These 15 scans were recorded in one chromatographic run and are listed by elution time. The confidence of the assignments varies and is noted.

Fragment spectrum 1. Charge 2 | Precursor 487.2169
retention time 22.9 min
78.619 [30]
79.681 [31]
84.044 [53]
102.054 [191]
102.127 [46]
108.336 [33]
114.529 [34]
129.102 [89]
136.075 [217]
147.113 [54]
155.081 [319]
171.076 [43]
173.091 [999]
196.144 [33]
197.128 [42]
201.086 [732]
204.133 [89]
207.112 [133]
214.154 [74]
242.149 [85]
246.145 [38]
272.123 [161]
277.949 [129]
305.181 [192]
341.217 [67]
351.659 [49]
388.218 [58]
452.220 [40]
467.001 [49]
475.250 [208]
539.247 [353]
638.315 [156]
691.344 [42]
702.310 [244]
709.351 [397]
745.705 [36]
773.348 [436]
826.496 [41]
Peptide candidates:
1. AEAYSM(ox)TGK | 99%
Annotation: 173.091 (a2), 201.086 (b2), 773.348 (y7), 709.351 (y7-CH4SO), 539.247 (y5), 702.310 (y6), 136.075 (imm. Y), 475.250 (y5-CH4SO), 305.181 (y3), 102.054 (imm. E), 272.123 (b3), 638.315 (y6-CH4SO), 204.133 (y2), 129.102 (y1-H2O), 388.218 (y4-CH4SO), 147.113 (y1), 84.044 (imm. E-H2O), 351.659 (y6(2+)), 452.220 (y4)

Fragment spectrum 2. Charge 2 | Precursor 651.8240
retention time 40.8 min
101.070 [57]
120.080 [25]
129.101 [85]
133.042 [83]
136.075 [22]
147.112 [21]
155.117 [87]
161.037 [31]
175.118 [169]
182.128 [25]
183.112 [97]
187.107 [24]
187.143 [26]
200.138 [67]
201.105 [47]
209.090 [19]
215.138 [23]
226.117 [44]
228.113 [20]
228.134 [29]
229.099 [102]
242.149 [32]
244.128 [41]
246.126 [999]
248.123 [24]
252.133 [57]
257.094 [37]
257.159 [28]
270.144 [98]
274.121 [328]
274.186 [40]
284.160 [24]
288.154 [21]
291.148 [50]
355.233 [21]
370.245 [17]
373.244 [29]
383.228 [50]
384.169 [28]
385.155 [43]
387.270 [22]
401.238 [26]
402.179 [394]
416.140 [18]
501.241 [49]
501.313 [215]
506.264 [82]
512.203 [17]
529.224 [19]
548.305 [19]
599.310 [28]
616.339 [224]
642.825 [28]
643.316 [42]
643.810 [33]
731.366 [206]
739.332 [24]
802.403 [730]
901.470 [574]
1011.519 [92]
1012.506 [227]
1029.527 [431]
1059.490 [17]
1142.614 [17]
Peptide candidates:
1. C(cam)LQVADDNIVR | 99%
Annotation: 246.126 (a2), 802.403 (y7), 901.470 (y8), 1029.527 (y9), 402.179 (b3), 274.121 (b2), 1012.506 (y9-NH3), 616.339 (y5), 501.313 (y4), 731.366 (y6), 175.118 (y1), 1011.519 (y9-H2O), 133.042 (a1), 506.264 (y9-H2O(2+)), 200.138 (QV-CO internal), 101.070 (imm. Q), 385.155 (b3-NH3), 643.316 (p-NH3(2+)), 274.186 (y2), 242.149 (LQ internal), 228.134 (QV internal), 384.169 (b3-H2O), 599.310 (y5-NH3), 257.159 (y2-NH3), 642.825 (p-H2O(2+)), 387.270 (y3), 416.140 (ADDN internal), 370.245 (y3-NH3), 1142.614 (y10)

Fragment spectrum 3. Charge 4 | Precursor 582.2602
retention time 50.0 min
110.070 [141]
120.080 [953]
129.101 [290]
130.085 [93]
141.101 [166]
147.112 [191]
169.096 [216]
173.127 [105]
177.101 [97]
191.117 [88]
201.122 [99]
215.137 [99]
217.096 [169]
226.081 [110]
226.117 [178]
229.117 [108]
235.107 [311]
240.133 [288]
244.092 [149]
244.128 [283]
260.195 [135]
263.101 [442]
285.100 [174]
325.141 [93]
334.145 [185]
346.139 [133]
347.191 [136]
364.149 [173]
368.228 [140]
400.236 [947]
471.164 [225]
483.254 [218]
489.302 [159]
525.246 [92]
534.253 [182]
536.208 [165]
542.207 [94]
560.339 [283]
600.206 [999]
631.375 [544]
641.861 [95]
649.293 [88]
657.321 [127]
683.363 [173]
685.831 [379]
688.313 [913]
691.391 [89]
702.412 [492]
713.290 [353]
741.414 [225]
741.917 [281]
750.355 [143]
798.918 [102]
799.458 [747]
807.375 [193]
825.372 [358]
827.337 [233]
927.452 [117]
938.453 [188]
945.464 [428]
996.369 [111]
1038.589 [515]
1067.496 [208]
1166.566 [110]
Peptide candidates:
1. HM(ox)ADEINEGFVEIHPEDAEK | 98%
Annotation: 600.206 (b5), 120.080 (imm. F), 688.313 (y6), 685.831 (y12(2+)), 825.372 (y7), 713.290 (b6), 129.101 (y1-H2O), 827.337 (b7), 471.164 (b4), 1067.496 (y9), 807.375 (y14(2+)), 147.112 (y1), 938.453 (y8), 534.253 (y9(2+)), 285.100 (b2), 536.208 (b5-CH4SO), 750.355 (y13(2+)), 110.070 (imm. H), 347.191 (y3), 657.321 (y11(2+)), 996.369 (b9-NH3), 1166.566 (y10), 542.207 (PEDAE internal), 130.085 (y1-NH3), 525.246 (y9-H2O(2+)), 649.293 (b6-CH4SO)
Likely co-fragmented peptide: FDTVDKPAAPAAATQLK, 3+, precursor 581.98. Ions: 260.195 (y2), 263.101 (b2), 364.149 (b3), 489.302 (y4), 560.339 (y5), 631.375 (y6), 702.412 (y7), 945.464 (b9), 1038.589 (y11)

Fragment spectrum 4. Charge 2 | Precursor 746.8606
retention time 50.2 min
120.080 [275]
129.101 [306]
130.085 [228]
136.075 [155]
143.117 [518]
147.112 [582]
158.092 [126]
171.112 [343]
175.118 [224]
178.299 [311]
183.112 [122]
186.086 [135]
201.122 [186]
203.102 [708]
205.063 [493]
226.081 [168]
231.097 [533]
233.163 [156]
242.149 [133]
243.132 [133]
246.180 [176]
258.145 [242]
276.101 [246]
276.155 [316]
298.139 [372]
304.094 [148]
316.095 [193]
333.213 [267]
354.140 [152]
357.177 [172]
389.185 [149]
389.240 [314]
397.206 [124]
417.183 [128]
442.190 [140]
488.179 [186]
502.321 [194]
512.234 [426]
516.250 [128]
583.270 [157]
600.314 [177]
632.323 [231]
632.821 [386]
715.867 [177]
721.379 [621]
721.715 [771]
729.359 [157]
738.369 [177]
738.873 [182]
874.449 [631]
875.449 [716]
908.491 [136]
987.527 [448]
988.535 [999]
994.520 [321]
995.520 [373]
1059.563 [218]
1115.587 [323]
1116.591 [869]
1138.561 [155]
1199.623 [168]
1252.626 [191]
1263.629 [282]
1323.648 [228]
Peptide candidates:
1. TEM(ox)GAIENELLEK | 99%
Annotation: 203.102 (a2), 874.449 (y7), 147.112 (y1), 231.097 (b2), 987.527 (y8), 1115.587 (y10), 276.155 (y2), 389.240 (y3), 129.101 (y1-H2O), 276.101 (M(ox)GA internal), 258.145 (y2-H2O), 130.085 (y1-NH3), 502.321 (y4), 488.179 (b5-H2O), 357.177 (IEN internal), 389.185 (M(ox)GAI internal), 442.190 (b5-CH4SO), 242.149 (GAI internal)

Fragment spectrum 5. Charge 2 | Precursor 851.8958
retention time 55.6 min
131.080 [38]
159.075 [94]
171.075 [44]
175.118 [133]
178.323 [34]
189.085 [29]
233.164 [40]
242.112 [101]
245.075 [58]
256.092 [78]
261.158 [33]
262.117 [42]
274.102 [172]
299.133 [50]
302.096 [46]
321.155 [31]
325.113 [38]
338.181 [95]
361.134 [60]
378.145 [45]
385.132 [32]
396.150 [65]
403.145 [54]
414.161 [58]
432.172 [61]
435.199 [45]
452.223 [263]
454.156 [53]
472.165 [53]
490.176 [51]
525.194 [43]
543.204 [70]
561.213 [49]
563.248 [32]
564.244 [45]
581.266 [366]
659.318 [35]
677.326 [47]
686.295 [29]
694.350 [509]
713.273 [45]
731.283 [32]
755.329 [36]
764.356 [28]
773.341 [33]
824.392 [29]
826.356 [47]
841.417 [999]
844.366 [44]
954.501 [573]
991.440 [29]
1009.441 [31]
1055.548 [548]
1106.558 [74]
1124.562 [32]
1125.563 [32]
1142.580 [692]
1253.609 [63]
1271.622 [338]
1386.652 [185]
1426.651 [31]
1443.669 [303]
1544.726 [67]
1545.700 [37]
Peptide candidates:
1. ASTGDESTLFLENYR | 99%
Annotation: 841.417 (y6), 1142.580 (y9), 954.501 (y7), 1055.548 (y8), 694.350 (y5), 581.266 (y4), 1271.622 (y10), 1443.669 (y12), 452.223 (y3), 1386.652 (y11), 274.102 (TGD internal), 175.118 (y1), 242.112 (b3-H2O), 338.181 (y2), 159.075 (b2), 256.092 (TGD-H2O internal), 543.204 (b6-H2O), 1544.726 (y13), 1253.609 (y10-H2O), 432.172 (b5), 361.134 (STGD internal), 414.161 (b5-H2O), 245.075 (DE internal), 403.145 (TGDE internal), 299.133 (b4-H2O), 561.213 (b6), 677.326 (y5-NH3), 302.096 (GDE internal), 564.244 (y4-NH3), 435.199 (y3-NH3), 171.075 (ST-H2O internal), 844.366 (b9-H2O), 233.164 (LF-CO internal), 131.080 (a2), 261.158 (LF internal), 1125.563 (y9-NH3), 731.283 (b8-H2O), 1124.562 (y9-H2O), 1426.651 (y12-NH3), 321.155 (y2-NH3), 1009.441 (b10), 991.440 (b10-H2O), 824.392 (y6-NH3), 189.085 (ST internal), 764.356 (y13-NH3(2+))

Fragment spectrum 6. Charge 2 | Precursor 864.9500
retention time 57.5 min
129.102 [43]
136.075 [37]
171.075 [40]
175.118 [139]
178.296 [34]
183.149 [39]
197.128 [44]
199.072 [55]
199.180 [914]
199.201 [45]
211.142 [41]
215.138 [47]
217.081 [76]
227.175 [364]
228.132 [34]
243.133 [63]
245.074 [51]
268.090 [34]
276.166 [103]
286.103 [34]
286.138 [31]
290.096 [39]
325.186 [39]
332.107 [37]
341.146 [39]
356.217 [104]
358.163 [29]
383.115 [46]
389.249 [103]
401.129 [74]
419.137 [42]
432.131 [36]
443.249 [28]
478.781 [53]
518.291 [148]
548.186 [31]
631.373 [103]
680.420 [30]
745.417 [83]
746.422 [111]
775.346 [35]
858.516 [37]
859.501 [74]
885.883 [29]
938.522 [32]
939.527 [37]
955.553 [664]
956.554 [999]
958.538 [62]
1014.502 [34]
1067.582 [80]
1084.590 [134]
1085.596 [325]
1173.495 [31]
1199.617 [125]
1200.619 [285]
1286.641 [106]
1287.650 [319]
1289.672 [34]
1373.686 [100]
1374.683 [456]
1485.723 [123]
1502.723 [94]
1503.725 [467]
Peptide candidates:
1. LIESSDEPLNLEITR | 99%
Annotation: 199.180 (a2), 955.553 (y8), 227.175 (b2), 518.291 (y4), 175.118 (y1), 1084.590 (y9), 1199.617 (y10), 1286.641 (y11), 356.217 (b3), 631.373 (y5), 389.249 (y3), 276.166 (y2), 1373.686 (y12), 1502.723 (y13), 745.417 (y6), 217.081 (ES internal), 243.133 (IE internal), 199.072 (ES-H2O internal), 245.074 (DE internal), 215.138 (IT internal), 197.128 (IT-H2O internal), 419.137 (ESSD internal), 211.142 (PL internal), 290.096 (SSD internal), 325.186 (PLN internal), 183.149 (PL-CO internal), 332.107 (SDE internal), 939.527 (y8-NH3 13C), 228.132 (LN internal), 938.522 (y8-NH3), 443.249 (b4)

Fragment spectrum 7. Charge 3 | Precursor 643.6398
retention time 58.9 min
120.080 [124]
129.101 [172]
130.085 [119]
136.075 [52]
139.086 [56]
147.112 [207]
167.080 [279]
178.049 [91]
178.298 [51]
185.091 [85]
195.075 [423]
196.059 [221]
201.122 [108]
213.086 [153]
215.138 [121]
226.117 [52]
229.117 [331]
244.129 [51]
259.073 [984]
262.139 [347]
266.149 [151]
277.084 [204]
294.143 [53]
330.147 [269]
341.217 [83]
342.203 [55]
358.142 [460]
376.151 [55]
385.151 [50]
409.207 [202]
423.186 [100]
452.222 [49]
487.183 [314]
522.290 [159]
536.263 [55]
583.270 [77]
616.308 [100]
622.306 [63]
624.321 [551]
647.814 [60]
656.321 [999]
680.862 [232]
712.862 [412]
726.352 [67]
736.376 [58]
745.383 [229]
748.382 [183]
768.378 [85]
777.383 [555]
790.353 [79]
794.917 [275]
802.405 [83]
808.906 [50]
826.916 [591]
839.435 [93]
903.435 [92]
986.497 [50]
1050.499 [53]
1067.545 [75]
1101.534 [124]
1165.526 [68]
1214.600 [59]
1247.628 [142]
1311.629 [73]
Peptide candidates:
1. EM(ox)VELPM(ox)RYPELFDK | 99%
Annotation: 656.321 (y10(2+)), 259.073 (b2-H2O), 826.916 (y13(2+)), 777.383 (y12(2+)), 624.321 (y10-CH4SO(2+)), 358.142 (b3-H2O), 712.862 (y11(2+)), 262.139 (y2), 229.117 (VE internal), 487.183 (b4-H2O), 794.917 (y13-CH4SO(2+)), 680.862 (y11-CH4SO(2+)), 745.383 (y12-CH4SO(2+)), 147.112 (y1), 277.084 (b2), 409.207 (y3), 748.382 (y6), 129.101 (y1-H2O), 522.290 (y4), 213.086 (b2-CH4SO), 1247.628 (y10-CH4SO), 120.080 (imm. F), 130.085 (y1-NH3), 201.122 (VE-CO internal), 768.378 (y12-H2O(2+)), 790.353 (PM(ox)RYPE internal), 1067.545 (y8), 1311.629 (y10), 622.306 (p-CH4SO(3+)), 376.151 (b3), 342.203 (VEL internal), 136.075 (imm. Y), 244.129 (y2-H2O)

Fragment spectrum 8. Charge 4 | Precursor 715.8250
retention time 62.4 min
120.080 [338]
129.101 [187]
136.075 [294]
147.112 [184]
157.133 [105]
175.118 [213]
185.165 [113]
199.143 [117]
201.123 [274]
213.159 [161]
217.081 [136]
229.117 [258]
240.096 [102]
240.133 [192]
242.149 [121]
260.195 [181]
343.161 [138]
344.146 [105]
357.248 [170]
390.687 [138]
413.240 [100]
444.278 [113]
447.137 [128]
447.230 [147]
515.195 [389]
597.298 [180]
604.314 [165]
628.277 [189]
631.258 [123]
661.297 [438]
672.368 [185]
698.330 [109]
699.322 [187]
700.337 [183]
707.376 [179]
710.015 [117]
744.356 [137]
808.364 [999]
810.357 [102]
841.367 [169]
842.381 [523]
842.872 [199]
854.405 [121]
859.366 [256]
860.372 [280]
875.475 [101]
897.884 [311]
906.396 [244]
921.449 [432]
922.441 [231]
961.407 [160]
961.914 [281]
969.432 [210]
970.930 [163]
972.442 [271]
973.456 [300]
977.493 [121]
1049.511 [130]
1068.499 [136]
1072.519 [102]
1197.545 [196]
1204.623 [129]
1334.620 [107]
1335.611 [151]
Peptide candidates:
1. M(ox)LREDFLQQDAYHEVDSYC(cam)SPLK | 50%
2. M(ox)LREDFLQQDAYHEVDSYC(cam)SPIK | 50%
The I/L forms fit the peaks equally well.
Annotation under the best match: 808.364 (b6), 661.297 (b5), 921.449 (b7), 120.080 (imm. F), 897.884 (y15-NH3(2+)), 136.075 (imm. Y), 961.914 (y16-NH3(2+)), 201.123 (EV-CO internal), 229.117 (EV internal), 906.396 (y15(2+)), 969.432 (y8), 1197.545 (y10), 129.101 (y1-H2O), 147.112 (y1), 260.195 (y2), 597.298 (b5-CH4SO), 357.248 (y3), 604.314 (y5), 1068.499 (y9), 1049.511 (b8), 854.405 (y7), 242.149 (LQ internal), 444.278 (y4), 344.146 (EVD internal)

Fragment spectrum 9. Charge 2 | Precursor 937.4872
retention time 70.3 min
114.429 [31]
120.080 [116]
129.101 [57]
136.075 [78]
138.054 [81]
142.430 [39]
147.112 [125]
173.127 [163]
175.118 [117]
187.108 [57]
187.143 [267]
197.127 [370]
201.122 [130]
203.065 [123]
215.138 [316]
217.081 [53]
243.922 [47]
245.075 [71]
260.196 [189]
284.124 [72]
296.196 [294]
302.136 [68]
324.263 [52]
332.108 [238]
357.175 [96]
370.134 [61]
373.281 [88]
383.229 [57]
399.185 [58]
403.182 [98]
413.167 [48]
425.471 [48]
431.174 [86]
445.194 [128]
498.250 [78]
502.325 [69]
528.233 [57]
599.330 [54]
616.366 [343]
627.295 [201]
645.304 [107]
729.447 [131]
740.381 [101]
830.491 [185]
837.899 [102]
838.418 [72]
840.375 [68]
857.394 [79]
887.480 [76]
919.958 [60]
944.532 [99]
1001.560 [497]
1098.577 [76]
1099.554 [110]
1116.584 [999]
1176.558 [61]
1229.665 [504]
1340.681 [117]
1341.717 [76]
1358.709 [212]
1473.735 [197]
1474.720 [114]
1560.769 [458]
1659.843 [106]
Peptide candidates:
1. LTVSDEIDGNTINELLK | 99%
Annotation: 1116.584 (y10), 1229.665 (y11), 1001.560 (y9), 1560.769 (y14), 197.127 (b2-H2O), 616.366 (y5), 215.138 (b2), 296.196 (b3-H2O), 187.143 (a2), 332.108 (SDE internal), 1358.709 (y12), 627.295 (b6-H2O), 1473.735 (y13), 260.196 (y2), 830.491 (y7), 173.127 (TV-CO internal), 729.447 (y6), 201.122 (TV internal), 445.194 (SDEI internal), 147.112 (y1), 203.065 (SD internal), 1340.681 (y12-H2O), 1099.554 (y10-NH3), 645.304 (b6), 1659.843 (y15), 740.381 (b7-H2O), 944.532 (y8), 403.182 (TVSD internal), 357.175 (INE internal), 373.281 (y3), 431.174 (VSDE internal), 498.250 (b5-H2O), 1098.577 (y10-H2O), 245.075 (DE internal), 502.325 (y4), 383.229 (b4-H2O), 187.108 (VS internal), 129.101 (y1-H2O), 599.330 (y5-NH3), 217.081 (DE-CO internal)

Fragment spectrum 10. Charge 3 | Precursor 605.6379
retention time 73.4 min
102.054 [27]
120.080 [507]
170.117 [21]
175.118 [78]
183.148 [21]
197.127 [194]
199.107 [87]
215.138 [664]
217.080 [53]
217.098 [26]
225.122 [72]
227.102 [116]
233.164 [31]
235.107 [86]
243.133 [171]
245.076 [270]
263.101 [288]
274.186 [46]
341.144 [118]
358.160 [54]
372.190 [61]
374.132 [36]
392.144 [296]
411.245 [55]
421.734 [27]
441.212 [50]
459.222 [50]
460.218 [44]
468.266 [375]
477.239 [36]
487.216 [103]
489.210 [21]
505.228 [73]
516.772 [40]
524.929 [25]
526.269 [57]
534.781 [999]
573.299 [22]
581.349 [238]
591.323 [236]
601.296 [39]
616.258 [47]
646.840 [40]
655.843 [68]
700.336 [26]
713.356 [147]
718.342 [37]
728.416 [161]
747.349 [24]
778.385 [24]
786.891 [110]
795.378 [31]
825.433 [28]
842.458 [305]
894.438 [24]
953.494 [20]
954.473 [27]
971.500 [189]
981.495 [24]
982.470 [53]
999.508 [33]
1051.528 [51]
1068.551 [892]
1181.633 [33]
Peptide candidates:
1. ELFDELPENFIGHVR | 99%
Annotation: 534.781 (y9(2+)), 1068.551 (y9), 215.138 (a2), 120.080 (imm. F), 468.266 (y4), 842.458 (y7), 392.144 (FDE internal), 263.101 (FD internal), 245.076 (DE internal), 581.349 (y5), 591.323 (y10(2+)), 971.500 (y8), 243.133 (b2), 728.416 (y6), 713.356 (y12(2+)), 341.144 (PEN internal), 227.102 (PE internal), 786.891 (y13(2+)), 487.216 (b4-H2O), 199.107 (PE-CO internal), 235.107 (FD-CO internal), 175.118 (y1), 505.228 (b4), 225.122 (b2-H2O), 655.843 (y11(2+)), 372.190 (b3-H2O), 526.269 (y9-NH3(2+)), 411.245 (y3), 358.160 (DEL internal), 217.080 (DE-CO internal), 1051.528 (y9-NH3), 616.258 (b5-H2O), 274.186 (y2), 646.840 (y11-H2O(2+)), 601.296 (PENFI internal), 374.132 (FDE-H2O internal), 1181.633 (y10), 825.433 (y7-NH3), 954.473 (y8-NH3), 421.734 (y7(2+)), 102.054 (a1), 524.929 (y13(3+)), 778.385 (y13-NH3(2+)), 747.349 (b6), 953.494 (y8-H2O)

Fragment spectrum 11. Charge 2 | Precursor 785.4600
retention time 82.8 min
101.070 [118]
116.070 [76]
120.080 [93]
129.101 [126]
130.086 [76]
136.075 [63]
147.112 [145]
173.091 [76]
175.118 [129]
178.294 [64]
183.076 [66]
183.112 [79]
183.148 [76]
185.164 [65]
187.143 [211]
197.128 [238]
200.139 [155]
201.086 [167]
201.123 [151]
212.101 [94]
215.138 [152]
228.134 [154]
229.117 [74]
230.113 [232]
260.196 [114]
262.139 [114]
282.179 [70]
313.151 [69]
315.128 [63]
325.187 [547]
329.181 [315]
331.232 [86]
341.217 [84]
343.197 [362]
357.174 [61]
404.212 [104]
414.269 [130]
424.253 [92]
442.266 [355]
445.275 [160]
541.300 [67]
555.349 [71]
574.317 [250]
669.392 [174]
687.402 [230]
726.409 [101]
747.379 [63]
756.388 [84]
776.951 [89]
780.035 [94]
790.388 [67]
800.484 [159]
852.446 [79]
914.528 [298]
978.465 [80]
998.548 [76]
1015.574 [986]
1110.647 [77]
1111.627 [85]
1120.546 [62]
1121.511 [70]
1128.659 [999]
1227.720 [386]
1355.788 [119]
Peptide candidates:
1. ITQVLTNLIENAIK | 99%
Annotation: 1128.659 (y10), 1015.574 (y9), 325.187 (b3-H2O), 1227.720 (y11), 343.197 (b3), 442.266 (b4), 329.181 (TQV internal), 914.528 (y8), 574.317 (y5), 197.128 (b2-H2O), 230.113 (TQ internal), 687.402 (y6), 187.143 (a2), 669.392 (y6-H2O), 445.275 (y4), 800.484 (y7), 200.139 (QV-CO internal), 228.134 (QV internal), 215.138 (b2), 147.112 (y1), 414.269 (a4), 129.101 (y1-H2O), 1355.788 (y12), 101.070 (imm. Q), 260.196 (y2), 212.101 (TQ-H2O internal), 424.253 (b4-H2O), 776.951 (p-NH3(2+)), 331.232 (y3), 1111.627 (y10-NH3), 341.217 (QVL internal), 1110.647 (y10-H2O), 130.086 (y1-NH3), 998.548 (y9-NH3), 555.349 (b5), 315.128 (ENA internal), 357.174 (IEN internal)

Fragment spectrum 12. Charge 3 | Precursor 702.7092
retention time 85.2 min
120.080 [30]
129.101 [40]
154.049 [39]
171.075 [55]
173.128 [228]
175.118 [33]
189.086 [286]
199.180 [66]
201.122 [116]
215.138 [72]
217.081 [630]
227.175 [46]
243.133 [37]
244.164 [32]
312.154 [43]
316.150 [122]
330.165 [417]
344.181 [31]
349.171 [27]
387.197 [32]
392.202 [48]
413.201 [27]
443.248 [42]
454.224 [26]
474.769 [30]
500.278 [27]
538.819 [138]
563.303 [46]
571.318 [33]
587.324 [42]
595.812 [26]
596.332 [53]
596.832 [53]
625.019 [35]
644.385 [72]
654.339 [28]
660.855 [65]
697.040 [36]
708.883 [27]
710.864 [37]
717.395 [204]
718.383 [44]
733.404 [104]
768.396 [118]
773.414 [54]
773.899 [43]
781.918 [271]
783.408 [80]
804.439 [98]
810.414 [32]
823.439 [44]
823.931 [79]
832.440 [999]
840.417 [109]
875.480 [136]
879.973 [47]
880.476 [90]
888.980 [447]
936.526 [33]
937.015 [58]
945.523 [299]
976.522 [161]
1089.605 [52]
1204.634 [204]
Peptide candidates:
1. SELLTELEDIYRPFRPK | 99%
Annotation: 832.440 (y13(2+)), 217.081 (b2), 888.980 (y14(2+)), 330.165 (b3), 945.523 (y15(2+)), 189.086 (a2), 781.918 (y12(2+)), 717.395 (y11(2+)), 538.819 (y8(2+)), 880.476 (y14-NH3(2+)), 823.931 (y13-NH3(2+)), 215.138 (LT internal), 644.385 (y5), 199.180 (LL-CO internal), 660.855 (y10(2+)), 937.015 (y15-NH3(2+)), 596.832 (y9(2+) 13C), 596.332 (y9(2+)), 879.973 (y14-H2O(2+)), 227.175 (LL internal), 823.439 (y13-H2O(2+)), 312.154 (b3-H2O), 587.324 (y9-H2O(2+)), 443.248 (b4), 129.101 (y1-H2O), 243.133 (EL internal), 697.040 (p-NH3(3+)), 936.526 (y15-H2O(2+)), 244.164 (y2), 344.181 (LTE internal), 120.080 (imm. F), 708.883 (y11-NH3(2+))

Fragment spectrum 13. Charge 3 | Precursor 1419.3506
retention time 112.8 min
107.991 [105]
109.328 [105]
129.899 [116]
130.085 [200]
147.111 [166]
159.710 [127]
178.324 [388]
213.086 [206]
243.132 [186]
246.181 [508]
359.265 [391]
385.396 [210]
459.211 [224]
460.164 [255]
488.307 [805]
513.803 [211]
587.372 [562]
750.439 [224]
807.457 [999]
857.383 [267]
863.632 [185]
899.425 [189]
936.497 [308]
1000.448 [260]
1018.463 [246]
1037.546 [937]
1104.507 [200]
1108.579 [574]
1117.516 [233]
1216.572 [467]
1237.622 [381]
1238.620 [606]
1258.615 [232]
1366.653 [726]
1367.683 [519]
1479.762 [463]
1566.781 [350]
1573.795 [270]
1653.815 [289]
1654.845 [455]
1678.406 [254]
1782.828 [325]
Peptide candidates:
1. FLGEGSYTYVVSGLVSQEDISELESSLEEATEGYVEIVK | 90%
Annotation: 807.457 (y7), 1037.546 (y9), 488.307 (y4), 1366.653 (y12), 1108.579 (y10), 587.372 (y5), 246.181 (y2), 1216.572 (b11), 1479.762 (y13), 359.265 (y3), 1237.622 (y11), 1566.781 (y14), 1782.828 (y16), 936.497 (y8), 1653.815 (y15), 1000.448 (b9-H2O), 460.164 (SQED internal), 1018.463 (b9), 1117.516 (b10), 750.439 (y6), 130.085 (y1-NH3), 243.132 (EL internal), 147.111 (y1)

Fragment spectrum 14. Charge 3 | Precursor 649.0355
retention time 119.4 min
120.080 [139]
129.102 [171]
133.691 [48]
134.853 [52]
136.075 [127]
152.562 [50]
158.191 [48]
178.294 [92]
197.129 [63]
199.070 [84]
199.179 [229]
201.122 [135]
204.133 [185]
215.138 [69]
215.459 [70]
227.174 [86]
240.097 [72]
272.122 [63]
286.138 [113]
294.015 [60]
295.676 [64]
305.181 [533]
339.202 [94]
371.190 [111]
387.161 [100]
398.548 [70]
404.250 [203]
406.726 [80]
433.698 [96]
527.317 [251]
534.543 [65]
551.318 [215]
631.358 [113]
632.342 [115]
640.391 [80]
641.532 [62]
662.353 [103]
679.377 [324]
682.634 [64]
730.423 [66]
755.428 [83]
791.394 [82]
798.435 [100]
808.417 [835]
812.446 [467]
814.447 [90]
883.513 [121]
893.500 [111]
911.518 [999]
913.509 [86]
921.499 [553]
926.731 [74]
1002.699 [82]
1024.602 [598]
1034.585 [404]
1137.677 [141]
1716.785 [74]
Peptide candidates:
1. KIDGIIDGVLIEQFVTGK | 99%
Annotation: 911.518 (b9), 808.417 (y7), 1024.602 (b10), 921.499 (y8), 305.181 (y3), 812.446 (b8), 1034.585 (y9), 679.377 (y6), 527.317 (b5), 199.179 (II-CO internal), 551.318 (y5), 404.250 (y4), 204.133 (y2), 129.102 (y1-H2O), 1137.677 (b11), 120.080 (imm. F), 201.122 (VT internal), 286.138 (IDG internal), 371.190 (IEQ internal), 893.500 (b9-H2O), 662.353 (y6-NH3), 339.202 (b3-H2O), 227.174 (II internal), 755.428 (b7), 791.394 (y7-NH3), 406.726 (b8(2+)), 272.122 (DGV internal)

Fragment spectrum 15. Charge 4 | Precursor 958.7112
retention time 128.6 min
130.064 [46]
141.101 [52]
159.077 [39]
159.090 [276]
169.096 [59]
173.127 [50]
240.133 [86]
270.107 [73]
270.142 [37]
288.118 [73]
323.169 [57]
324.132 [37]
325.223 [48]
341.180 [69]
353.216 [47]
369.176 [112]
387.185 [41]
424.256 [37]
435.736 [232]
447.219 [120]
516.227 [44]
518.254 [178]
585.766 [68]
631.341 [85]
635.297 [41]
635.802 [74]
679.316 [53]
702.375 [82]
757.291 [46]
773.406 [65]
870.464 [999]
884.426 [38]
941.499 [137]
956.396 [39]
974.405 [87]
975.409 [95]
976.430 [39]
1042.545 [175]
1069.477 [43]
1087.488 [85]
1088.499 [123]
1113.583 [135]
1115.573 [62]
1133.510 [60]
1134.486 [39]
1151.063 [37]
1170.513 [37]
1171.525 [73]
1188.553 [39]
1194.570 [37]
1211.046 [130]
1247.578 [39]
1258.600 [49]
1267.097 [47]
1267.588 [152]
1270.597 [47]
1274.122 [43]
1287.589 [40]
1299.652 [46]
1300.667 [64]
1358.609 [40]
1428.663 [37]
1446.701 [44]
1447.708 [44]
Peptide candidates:
1. EGTVEDGSAQITVSASAESDEIKDLWATAPAAIAGQDK | 90%
Annotation: 870.464 (y9), 159.090 (imm. W), 435.736 (y9(2+)), 518.254 (y5), 1042.545 (y11), 941.499 (y10), 1113.583 (y12), 447.219 (y4), 369.176 (b4-H2O), 975.409 (b10 13C), 974.405 (b10), 240.133 (APA internal), 631.341 (y6), 1087.488 (b11), 702.375 (y7), 270.107 (b3-H2O), 288.118 (b3), 341.180 (ATAP internal), 773.406 (y8), 1300.667 (y13 13C), 169.096 (AP internal), 141.101 (AP-CO internal), 353.216 (PAAI internal), 1267.097 (b25(2+)), 757.291 (b8-H2O), 1299.652 (y13), 516.227 (b5), 1069.477 (b11-H2O), 387.185 (b4), 1287.589 (b13), 159.077 (a2), 956.396 (b10-H2O), 270.142 (TAP internal), 1170.513 (b12-H2O), 424.256 (PAAIA internal), 1428.663 (b15-NH3)

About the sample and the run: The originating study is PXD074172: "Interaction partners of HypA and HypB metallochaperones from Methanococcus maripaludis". Organism(s): Methanococcus maripaludis. Conditions of this sample: material: Strep-Tactin affinity-purified protein complexes. Cleaved with trypsin. Which instrument? Orbitrap Fusion Lumos.